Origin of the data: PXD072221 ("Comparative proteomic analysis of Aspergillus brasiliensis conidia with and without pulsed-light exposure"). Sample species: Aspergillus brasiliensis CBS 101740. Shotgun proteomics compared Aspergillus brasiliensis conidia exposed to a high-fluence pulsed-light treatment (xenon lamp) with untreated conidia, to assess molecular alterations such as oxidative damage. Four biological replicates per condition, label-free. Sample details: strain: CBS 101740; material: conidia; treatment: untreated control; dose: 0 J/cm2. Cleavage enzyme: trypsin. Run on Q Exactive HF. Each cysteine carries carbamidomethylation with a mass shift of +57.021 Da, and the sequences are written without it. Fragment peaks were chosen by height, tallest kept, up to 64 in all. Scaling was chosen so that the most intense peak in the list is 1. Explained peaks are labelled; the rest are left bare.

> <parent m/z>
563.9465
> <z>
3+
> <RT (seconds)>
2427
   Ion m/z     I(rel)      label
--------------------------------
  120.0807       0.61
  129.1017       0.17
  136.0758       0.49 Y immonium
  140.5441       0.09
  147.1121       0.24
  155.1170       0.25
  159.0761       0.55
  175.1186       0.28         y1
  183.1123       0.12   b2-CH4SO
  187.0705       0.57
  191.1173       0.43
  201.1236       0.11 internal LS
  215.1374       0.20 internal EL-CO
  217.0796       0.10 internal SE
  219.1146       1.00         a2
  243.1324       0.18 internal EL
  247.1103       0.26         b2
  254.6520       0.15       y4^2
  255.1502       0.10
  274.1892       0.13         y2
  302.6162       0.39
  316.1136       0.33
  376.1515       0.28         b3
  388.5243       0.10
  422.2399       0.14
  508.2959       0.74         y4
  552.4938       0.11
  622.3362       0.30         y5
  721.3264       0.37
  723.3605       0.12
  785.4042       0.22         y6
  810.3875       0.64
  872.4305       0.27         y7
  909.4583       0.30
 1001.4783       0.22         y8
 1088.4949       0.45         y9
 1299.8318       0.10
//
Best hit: M[Oxidation]VELLSESYNPHVR
How sure: 99%
Alternative assignments: -
PTMs: oxidation on M1 | Elemental formula: C73H116N20O24S | Share of listed intensity explained: 50% | Backbone bonds with an ion: 10 of 13 | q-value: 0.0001 | Source protein: 26S proteasome regulatory subunit RPN2 (ASPBRDRAFT_605661, A0A1L9UHK3) | Protein positions: 729-742 | Measured neutral mass: 1688.818 Da | Residues the ladder does not order: M1-V2, P11-H12